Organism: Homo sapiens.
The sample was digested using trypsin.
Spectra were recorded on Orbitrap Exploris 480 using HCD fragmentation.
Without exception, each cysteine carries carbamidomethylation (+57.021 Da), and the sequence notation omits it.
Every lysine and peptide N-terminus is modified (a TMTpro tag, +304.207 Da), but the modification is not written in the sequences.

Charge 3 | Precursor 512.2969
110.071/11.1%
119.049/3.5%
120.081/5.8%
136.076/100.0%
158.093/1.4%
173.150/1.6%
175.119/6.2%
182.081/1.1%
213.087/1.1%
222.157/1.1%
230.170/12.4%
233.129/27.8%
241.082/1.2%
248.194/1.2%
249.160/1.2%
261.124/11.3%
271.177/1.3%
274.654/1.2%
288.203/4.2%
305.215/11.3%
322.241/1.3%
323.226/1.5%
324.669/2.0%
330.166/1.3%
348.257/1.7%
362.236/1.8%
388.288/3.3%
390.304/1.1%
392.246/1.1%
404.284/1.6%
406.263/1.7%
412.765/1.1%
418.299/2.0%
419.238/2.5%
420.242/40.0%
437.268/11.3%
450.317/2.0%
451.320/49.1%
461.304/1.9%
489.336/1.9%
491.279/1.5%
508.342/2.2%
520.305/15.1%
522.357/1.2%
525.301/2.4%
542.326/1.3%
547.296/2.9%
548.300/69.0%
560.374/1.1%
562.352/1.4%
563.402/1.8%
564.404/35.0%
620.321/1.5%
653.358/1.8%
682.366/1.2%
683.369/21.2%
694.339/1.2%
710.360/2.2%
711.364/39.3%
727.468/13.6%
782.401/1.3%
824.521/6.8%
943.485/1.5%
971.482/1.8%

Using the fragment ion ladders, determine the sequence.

The neutral mass of the precursor (m/z 512.2969, 3+) is 1533.869 Da.

y ions in order from the C-terminus, measured from water plus a proton (19.018):
y1 451.320: +432.302 = K(+304.21)
y2 564.404: +113.084 = L/I
y3 727.468: +163.064 = Y
y4 824.521: +97.053 = P
Step from the last y ion to MH+: 710.36 = residues not identified by this step

The b-ion series, read from the N-terminus, with a start of 1.007 (one proton):
b1 420.242: +419.235 = D with the terminal +304.21
b2 548.300: +128.058 = Q
b3 711.364: +163.064 = Y
b5 971.482: +260.118 = a gap that may be L/I + M(+15.99), or P + Y (this step gives no order)
The gap from the last b ion to the whole peptide (MH+, less water) is 545.38, which corresponds to a gap that may be K(+304.21) + L/I (this step gives no order)

We match the spectrum to DQYPYLK, calculated mass 1533.869 Da. The masses do not tell L from I, so that choice is not read from the ladders.

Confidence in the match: 99%
Labelled peaks: 136.08 [imm Y], 548.30 [b2], 451.32 [y1], 420.24 [b1], 711.36 [b3], 564.40 [y2], 233.13 [internal YP-CO], 683.37 [a3], 520.31 [a2], 727.47 [y3], 261.12 [internal YP], 305.22 [intact tag], 824.52 [y4], 971.48 [b5], 943.49 [a5], 694.34 [b3-NH3], 412.77 [y4++], 392.25 [a1]